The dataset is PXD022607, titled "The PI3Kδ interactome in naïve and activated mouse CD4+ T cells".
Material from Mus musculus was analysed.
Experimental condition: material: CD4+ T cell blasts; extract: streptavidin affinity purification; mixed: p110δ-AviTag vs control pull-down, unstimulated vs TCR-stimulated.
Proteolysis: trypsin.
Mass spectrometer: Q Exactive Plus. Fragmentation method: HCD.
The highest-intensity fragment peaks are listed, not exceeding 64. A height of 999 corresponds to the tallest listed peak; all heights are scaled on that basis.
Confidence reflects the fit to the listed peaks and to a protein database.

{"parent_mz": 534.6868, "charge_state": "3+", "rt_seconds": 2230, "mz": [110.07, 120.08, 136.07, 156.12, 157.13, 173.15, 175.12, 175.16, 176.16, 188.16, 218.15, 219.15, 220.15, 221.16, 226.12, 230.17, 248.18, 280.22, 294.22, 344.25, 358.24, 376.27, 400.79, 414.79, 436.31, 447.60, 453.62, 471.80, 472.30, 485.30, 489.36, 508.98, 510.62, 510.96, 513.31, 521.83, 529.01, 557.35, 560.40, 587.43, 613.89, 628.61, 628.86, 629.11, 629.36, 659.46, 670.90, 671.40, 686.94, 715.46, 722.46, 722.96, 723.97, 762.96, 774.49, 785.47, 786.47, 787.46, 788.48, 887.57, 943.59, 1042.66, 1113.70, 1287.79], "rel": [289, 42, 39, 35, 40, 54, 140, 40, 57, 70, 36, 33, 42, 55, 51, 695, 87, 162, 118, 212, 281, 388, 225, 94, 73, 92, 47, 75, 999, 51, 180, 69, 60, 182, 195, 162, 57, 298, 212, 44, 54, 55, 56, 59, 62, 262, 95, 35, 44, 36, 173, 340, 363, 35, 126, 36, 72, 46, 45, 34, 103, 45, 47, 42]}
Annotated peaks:
  230.17 cleaved tag
  294.22 b1++
  358.24 b2++
  376.27 y1
  414.79 b3++
  472.30 b4++
  489.36 y2
  521.83 b5++
  529.01 parent-NH3+++
  557.35 b6++
  560.40 y3
  587.43 b1
  613.89 b7++
  659.46 y4
  774.49 y5
  887.57 y6
  943.59 b4
  1042.66 b5
  1113.70 b6
Interpretation: [+229.1629]-K[+229.1629]QIDVAIK[+229.1629]
Match probability: 0.99
Not ruled out: none
Precursor error: -6.2 ppm
Bonds covered: 7 of 7
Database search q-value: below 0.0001
Source protein: Tyrosine-protein kinase ZAP-70 (Zap70, P43404)
Organism: Mus musculus
Neutral mass: 1601.039 Da